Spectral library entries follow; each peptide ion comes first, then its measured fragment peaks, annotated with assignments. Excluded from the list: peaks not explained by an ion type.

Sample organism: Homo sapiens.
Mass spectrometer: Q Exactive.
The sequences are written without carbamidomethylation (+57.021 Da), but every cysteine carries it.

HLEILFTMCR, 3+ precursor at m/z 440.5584
    (110.072, 20) = Imm-H
    (120.081, 100) = Imm-F
    (175.118, 14) = y1
    (223.155, 7) = a2
    (251.150, 25) = b2
    (318.120, 11) = y2-17
    (335.149, 15) = y2
    (362.180, 22) = b3-18
    (380.193, 22) = b3
    (465.282, 8) = a4
    (466.190, 29) = y3
    (493.276, 55) = b4
    (567.239, 36) = y4
    (578.365, 7) = a5
    (606.361, 28) = b5
    (696.290, 12) = y5-18
    (714.308, 25) = y5
    (809.382, 6) = y6-18
Match confidence: very strong, 99%

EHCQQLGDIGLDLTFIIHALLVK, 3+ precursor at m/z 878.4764
    (201.123, 18) = DI-28 internal
    (229.118, 15) = DI internal
    (246.181, 34) = y2
    (249.098, 46) = b2-18
    (249.123, 15) = TF internal
    (267.108, 81) = b2
    (286.139, 48) = LGD internal
    (322.186, 14) = IHA internal
    (359.264, 21) = y3
    (397.271, 14) = y7^2
    (399.222, 25) = LGDI internal
    (409.128, 15) = b3-18
    (417.153, 19) = CQQ internal
    (427.138, 32) = b3
    (435.271, 25) = IIHA internal
    (453.810, 17) = y8^2
    (472.348, 22) = y4
    (484.697, 27) = b8^2
    (527.346, 26) = y9^2
    (537.186, 17) = b4-18
    (543.385, 40) = y5
    (555.198, 19) = b4
    (569.749, 33) = b10^2
    (577.865, 28) = y10^2
    (634.407, 13) = y11^2
    (665.244, 42) = b5-18
    (680.444, 87) = y6
    (683.258, 44) = b5
    (683.806, 33) = b12^2
    (778.328, 29) = b6-18
    (781.864, 28) = b14-18^2
    (793.527, 100) = y7
    (796.341, 49) = b6
    (872.471, 22) = prec-18^3
    (906.614, 76) = y8
    (919.536, 15) = y17^2
    (950.373, 39) = b8-18
    (968.386, 75) = b8
    (1053.680, 90) = y9
    (1063.458, 16) = b9-18
    (1081.464, 49) = b9
    (1120.474, 19) = b10-18
    (1138.482, 49) = b10
    (1154.730, 90) = y10
    (1251.567, 17) = b11
    (1267.809, 26) = y11
    (1348.598, 20) = b12-18
    (1366.594, 32) = b12
    (1382.836, 53) = y12
    (1552.945, 33) = y14
Match confidence: very strong, 99%

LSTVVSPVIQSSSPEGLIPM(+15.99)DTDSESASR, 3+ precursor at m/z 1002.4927
    (227.102, 5) = PE internal
    (242.150, 3) = IQ internal
    (245.095, 5) = PM(+15.99) internal
    (284.124, 13) = PEG internal
    (284.160, 13) = b3-18
    (302.172, 3) = b3
    (360.122, 3) = PM(+15.99)D internal
    (383.228, 11) = b4-18
    (387.224, 5) = STVV internal
    (397.202, 6) = PEGL internal
    (401.239, 8) = b4
    (420.219, 6) = y4
    (438.272, 3) = PVIQ internal
    (472.313, 3) = a5
    (482.297, 8) = b5-18
    (500.305, 7) = b5
    (510.296, 4) = PEGLI internal
    (525.303, 6) = PVIQS internal
    (569.331, 6) = b6-18
    (574.246, 12) = y11-64^2
    (587.339, 5) = b6
    (606.245, 71) = y11^2
    (636.294, 10) = y6
    (662.790, 5) = y12^2
    (751.328, 5) = y7
    (783.458, 6) = b8
    (852.358, 7) = y8
    (860.884, 3) = y16^2
    (896.546, 3) = b9
    (967.388, 10) = y9
    (968.405, 3) = y9 iso1
    (1114.440, 4) = y10
    (1147.482, 49) = y11-64
    (1193.476, 4) = y11-18
    (1211.481, 100) = y11
    (1260.574, 3) = y12-64
    (1267.683, 4) = b13-18
    (1285.704, 3) = b13
    (1324.559, 7) = y12
    (1568.812, 4) = b16
    (1681.887, 4) = b17
    (1720.756, 4) = y16
Match confidence: very strong, 99%

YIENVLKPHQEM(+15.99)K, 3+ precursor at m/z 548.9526
    (129.102, 57) = y1-18
    (130.086, 5) = y1-17
    (136.076, 99) = Imm-Y
    (147.112, 12) = y1
    (186.123, 4) = NV-28 internal
    (214.118, 4) = NV internal
    (226.083, 4) = EN-18 internal
    (242.186, 14) = LK internal
    (244.093, 19) = EN internal
    (249.160, 100) = a2
    (277.155, 18) = b2
    (294.148, 8) = y2
    (325.151, 9) = ENV-18 internal
    (343.161, 22) = ENV internal
    (357.178, 5) = IEN internal
    (393.186, 4) = y6^2
    (457.230, 6) = y7^2
    (513.774, 5) = y8^2
    (563.311, 6) = y9^2
    (588.336, 4) = y10-64^2
    (620.332, 12) = y10^2
    (652.851, 21) = y11-64^2
    (675.847, 8) = y11-18^2
    (676.347, 10) = b11^2
    (684.849, 33) = y11^2
    (721.357, 17) = y6-64
    (732.402, 4) = b6
    (741.395, 13) = y12^2
    (785.360, 38) = y6
    (913.455, 5) = y7
    (1026.544, 8) = y8
Match confidence: very strong, 99%

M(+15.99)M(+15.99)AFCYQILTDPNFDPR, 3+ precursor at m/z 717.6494
    (175.119, 9) = y1
    (199.180, 5) = IL-28 internal
    (212.102, 4) = PN internal
    (227.174, 2) = IL internal
    (255.144, 3) = y2-17
    (272.171, 100) = y2
    (292.127, 5) = YQ internal
    (295.076, 4) = b2
    (302.117, 3) = b3-64
    (366.114, 7) = b3
    (373.184, 3) = y6^2
    (474.195, 8) = DPNF internal
    (513.181, 8) = b4
    (673.212, 23) = b5
    (745.362, 46) = y6
    (772.280, 3) = b6-64
    (836.271, 9) = b6
    (860.386, 6) = y7
    (961.433, 14) = y8
    (964.332, 16) = b7
    (1013.415, 3) = b8-64
    (1074.520, 10) = y9
    (1187.610, 4) = y10
Match confidence: very strong, 99%

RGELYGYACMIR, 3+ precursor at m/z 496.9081
    (133.043, 5) = Imm-C(cam)
    (136.076, 100) = Imm-Y
    (175.119, 12) = y1
    (193.097, 9) = YG-28 internal
    (221.092, 3) = YG internal
    (232.075, 3) = AC internal
    (288.202, 5) = y2
    (290.140, 4) = y4^2
    (343.171, 10) = b3
    (419.242, 10) = y3
    (428.261, 6) = a4
    (456.255, 25) = b4
    (579.272, 25) = y4
    (591.325, 5) = a5
    (619.322, 6) = b5
    (648.346, 4) = a6
    (650.310, 26) = y5
    (676.339, 39) = b6
    (811.406, 6) = a7
    (813.372, 6) = y6
    (839.398, 9) = b7
    (870.395, 11) = y7
Match confidence: very strong, 99%